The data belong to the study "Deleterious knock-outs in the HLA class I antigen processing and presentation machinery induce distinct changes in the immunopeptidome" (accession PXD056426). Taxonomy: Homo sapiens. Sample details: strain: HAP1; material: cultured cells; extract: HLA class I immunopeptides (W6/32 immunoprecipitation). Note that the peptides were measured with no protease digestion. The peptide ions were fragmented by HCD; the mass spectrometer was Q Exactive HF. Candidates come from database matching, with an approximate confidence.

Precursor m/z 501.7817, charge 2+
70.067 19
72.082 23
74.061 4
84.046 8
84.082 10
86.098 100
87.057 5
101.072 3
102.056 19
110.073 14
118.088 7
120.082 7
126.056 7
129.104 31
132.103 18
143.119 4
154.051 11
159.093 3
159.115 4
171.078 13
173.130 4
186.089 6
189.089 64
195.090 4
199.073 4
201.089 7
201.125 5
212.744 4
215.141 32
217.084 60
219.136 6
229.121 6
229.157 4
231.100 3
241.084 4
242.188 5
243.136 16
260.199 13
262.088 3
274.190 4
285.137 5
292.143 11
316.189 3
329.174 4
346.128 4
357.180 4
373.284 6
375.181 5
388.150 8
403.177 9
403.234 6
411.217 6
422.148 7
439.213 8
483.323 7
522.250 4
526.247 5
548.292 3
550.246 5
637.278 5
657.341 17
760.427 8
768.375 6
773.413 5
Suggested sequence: LENASDIKL
Confidence: very strong
Modified residues: none | Molecular formula: C43H75N11O16 | Theoretical neutral mass: 1001.5393 Da | Precursor error: +9.5 ppm | Explained intensity: 35% | Bonds covered: 5 of 8 | Observed mass: 1001.549 Da
What each peak is: 132.10 y1 +L | 260.20 y2 +K | 373.28 y3 +I | 760.43 y7 | 243.14 b2 +LE | 357.18 b3 +N | 242.19 y2-18 | 215.14 a2 | 388.15 internal NASD | 84.05 E-18 immonium | 84.08 K-17 immonium | 86.10 L/I immonium | 87.06 N immonium | 102.06 E immonium